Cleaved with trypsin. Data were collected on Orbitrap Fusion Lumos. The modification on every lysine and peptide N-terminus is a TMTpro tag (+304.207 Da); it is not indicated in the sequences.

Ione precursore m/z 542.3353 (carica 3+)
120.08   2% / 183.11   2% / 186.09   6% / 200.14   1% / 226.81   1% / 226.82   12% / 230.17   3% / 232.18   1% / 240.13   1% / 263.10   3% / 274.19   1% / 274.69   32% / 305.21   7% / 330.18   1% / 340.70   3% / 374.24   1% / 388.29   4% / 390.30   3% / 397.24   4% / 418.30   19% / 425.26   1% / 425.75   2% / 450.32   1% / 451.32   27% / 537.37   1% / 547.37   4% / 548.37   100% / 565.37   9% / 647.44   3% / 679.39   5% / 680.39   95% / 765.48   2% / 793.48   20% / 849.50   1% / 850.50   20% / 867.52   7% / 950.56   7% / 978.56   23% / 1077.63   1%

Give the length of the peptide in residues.
It contains 9 residues.

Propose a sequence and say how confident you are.
LFDLGQVPK (confidence 0.99)

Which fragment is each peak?
| m/z | ion |
|---|---|
| 120.08 | F immonium |
| 186.09 | internal GQ |
| 263.10 | internal FD |
| 274.69 | y2^2+ |
| 305.21 | intact tag |
| 390.30 | a1 |
| 418.30 | b1 |
| 451.32 | y1 |
| 537.37 | a2 |
| 548.37 | y2 |
| 565.37 | b2 |
| 647.44 | y3 |
| 680.39 | b3 |
| 765.48 | a4 |
| 793.48 | b4 |
| 850.50 | b5 |
| 950.56 | a6 |
| 978.56 | b6 |
| 1077.63 | b7 |